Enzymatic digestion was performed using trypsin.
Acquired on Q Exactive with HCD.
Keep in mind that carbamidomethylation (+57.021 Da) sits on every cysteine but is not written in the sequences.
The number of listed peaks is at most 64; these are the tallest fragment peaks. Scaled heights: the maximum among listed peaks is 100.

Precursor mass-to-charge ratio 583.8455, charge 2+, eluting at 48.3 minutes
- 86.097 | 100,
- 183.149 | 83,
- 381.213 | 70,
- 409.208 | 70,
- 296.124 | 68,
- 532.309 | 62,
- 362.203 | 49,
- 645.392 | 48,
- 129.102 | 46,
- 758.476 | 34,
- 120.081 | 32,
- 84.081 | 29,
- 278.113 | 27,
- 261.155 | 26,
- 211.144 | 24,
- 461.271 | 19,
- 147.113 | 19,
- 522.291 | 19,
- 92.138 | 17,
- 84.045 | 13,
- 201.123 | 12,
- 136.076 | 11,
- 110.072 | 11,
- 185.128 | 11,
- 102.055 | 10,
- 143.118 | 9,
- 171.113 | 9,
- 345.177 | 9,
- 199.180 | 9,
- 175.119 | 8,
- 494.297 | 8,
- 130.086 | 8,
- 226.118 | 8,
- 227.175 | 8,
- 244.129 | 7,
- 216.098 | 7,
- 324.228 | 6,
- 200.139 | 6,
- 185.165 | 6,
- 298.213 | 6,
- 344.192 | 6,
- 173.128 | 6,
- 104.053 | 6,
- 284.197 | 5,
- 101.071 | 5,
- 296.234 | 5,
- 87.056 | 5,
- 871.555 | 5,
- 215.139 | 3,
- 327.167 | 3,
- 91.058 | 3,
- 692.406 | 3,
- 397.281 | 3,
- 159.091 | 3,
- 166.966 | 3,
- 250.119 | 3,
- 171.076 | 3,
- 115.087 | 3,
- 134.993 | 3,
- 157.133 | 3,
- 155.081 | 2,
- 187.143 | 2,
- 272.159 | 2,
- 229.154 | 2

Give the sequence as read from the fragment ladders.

Precursor at m/z 583.8455 and 2+, hence neutral mass 1165.676 Da.

y ions, from the C-terminus, starting at water plus a proton (19.018):
y1 147.113: +128.095 = K
y2 261.155: +114.042 = N
y3 362.203: +101.048 = T
y4 461.271: +99.068 = V
y5 532.309: +71.038 = A
y6 645.392: +113.083 = L/I
y7 758.476: +113.084 = L/I
y8 871.555: +113.079 = L/I
Between the last y ion and the whole peptide (MH+): 295.13 = an unread stretch

The b series goes from the N-terminus, and its starting value is a proton (1.007):
b(n) 296.124: +295.117 = an unread stretch
b(n) 409.208: +113.084 = L/I
b(n) 522.291: +113.083 = L/I

Partial sequence: [295.117 Da]LLLAVTNK. L stands for leucine or isoleucine, which have the same mass.

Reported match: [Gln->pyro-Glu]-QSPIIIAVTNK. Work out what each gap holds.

295.117 = [Gln->pyro-Glu]-QSP (calculated 295.117)
The whole peptide comes to 1165.671 Da, against 1165.676 measured.

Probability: 0.99
Assigned peaks:
L/I immonium	86.097
int PI-CO	183.149
a4	381.213
b4	409.208
b3	296.124
y5	532.309
y3	362.203
y6	645.392
y1-H2O	129.102
y7	758.476
K-NH3 immonium	84.081
b3-H2O	278.113
y2	261.155
int PI	211.144
y4	461.271
y1	147.113
b5	522.291
a1	84.045
int VT	201.123
int IA	185.128
int AV-CO	143.118
int AV	171.113
y3-NH3	345.177
int II-CO	199.180
a5	494.297
y1-NH3	130.086
int II	227.175
y2-NH3	244.129
int TN	216.098
int PII	324.228
int IIA	298.213
y3-H2O	344.192
int VT-CO	173.128
int IAV	284.197
Q immonium	101.071
N immonium	87.056
y8	871.555
int IIAV	397.281
a2	171.076
int IA-CO	157.133
int AVT	272.159